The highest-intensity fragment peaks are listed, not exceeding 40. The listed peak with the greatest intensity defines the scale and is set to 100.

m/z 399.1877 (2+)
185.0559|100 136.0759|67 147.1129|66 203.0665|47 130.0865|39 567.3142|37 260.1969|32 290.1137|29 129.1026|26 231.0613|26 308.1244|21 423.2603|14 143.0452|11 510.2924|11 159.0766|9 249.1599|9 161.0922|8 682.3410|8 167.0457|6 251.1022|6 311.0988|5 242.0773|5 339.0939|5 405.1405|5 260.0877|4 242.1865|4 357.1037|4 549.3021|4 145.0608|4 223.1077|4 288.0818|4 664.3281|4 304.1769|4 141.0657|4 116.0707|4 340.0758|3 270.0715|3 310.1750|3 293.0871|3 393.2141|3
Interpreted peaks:
| m/z | ion |
|---|---|
| 147.1129 | y1 |
| 260.1969 | y2 |
| 423.2603 | y3 |
| 510.2924 | y4 |
| 567.3142 | y5 |
| 682.3410 | y6 |
| 231.0613 | b2 |
| 288.0818 | b3 |
| 129.1026 | y1-H2O |
| 130.0865 | y1-NH3 |
| 242.1865 | y2-H2O |
| 549.3021 | y5-H2O |
| 664.3281 | y6-H2O |
| 270.0715 | b3-H2O |
| 357.1037 | b4-H2O |
| 203.0665 | a2 |
| 260.0877 | a3 |
| 145.0608 | internal-GS |
| 223.1077 | internal-SY-CO |
| 251.1022 | internal-SY |
| 290.1137 | internal-GSY-H2O |
| 308.1244 | internal-GSY |
| 136.0759 | Y immonium |
Putative peptide: DDGSYIK
Reliability: 0.99
Alternatives: none found
Modifications: none
Monoisotopic mass: 796.3603 Da
Precursor error: +0.7 ppm
Matched intensity: 71%
Bonds covered: 6 of 6
Observed mass: 796.361 Da

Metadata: Proteolysis was carried out with trypsin. Tandem mass spectra were obtained on Q Exactive HF by means of HCD fragmentation.